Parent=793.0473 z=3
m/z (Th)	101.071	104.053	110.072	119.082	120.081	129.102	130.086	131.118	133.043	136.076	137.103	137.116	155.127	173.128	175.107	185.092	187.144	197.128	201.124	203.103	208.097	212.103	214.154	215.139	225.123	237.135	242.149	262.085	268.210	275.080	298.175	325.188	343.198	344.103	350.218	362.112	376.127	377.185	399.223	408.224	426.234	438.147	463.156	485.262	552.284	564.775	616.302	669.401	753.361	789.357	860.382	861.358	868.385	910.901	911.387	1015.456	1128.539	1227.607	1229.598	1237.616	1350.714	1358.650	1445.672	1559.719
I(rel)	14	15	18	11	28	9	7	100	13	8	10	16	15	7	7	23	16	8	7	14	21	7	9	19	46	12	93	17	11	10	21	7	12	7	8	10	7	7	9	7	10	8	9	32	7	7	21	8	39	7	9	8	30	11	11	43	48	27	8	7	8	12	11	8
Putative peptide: LQTTLTC[+57.0215]NSMVLFDHMGC[+57.0215]LK[+8.0142]
ID confidence: 0.99
Other candidates: none close
Modified residues: carbamidomethylation on C7, carbamidomethylation on C18 and a heavy SILAC label on K20
Chemical formula: C94[13C]6H165N25[15N]2O31S4
Mass error: +0.5 ppm
Matched intensity: 70%
Organism: Homo sapiens
Order not shown by the fragments: L1-Q2, T4-L5, G17-C18
Peak assignments: Imm-Q (101.071), Imm-M (104.053), Imm-H (110.072), Imm-F (120.081), Imm-C(cam) (133.043), y1-H2O+ (137.116), y1+ (155.127), int. TT-CO (175.107), int. TT-H2O (185.092), int. TL-CO (187.144), int. TL-H2O (197.128), int. TT (203.103), a2+ (214.154), int. TL (215.139), b2-NH3+ (225.123), b2+ (242.149), int. TC[+57.0215] (262.085), y2+ (268.210), int. C[+57.0215]N (275.080), b3-H2O+ (325.188), b3+ (343.198), int. C[+57.0215]NS-H2O (344.103), int. C[+57.0215]NS (362.112), int. TC[+57.0215]N (376.127), y6++ (377.185), b4-H2O+ (426.234), int. TC[+57.0215]NS (463.156), y4+ (485.262), y9++ (564.775), y5+ (616.302), y6+ (753.361), y14++ (860.382), y7+ (868.385), y15++ (910.901), y8+ (1015.456), y9+ (1128.539), y10+ (1227.607), y11+ (1358.650), y12+ (1445.672), y13+ (1559.719)

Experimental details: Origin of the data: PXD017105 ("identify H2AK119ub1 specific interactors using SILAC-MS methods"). In terms of species, the sample is from Homo sapiens. Sample details: strain: HEK293T; material: nuclear extract pull-down; extract: mononucleosome pull-down, in-gel digest; bait: H2AK119ub1 mononucleosome and unmodified H2A mononucleosome mixed. The peptides result from digestion with trypsin. Instrument: Q Exactive (fragmentation by HCD).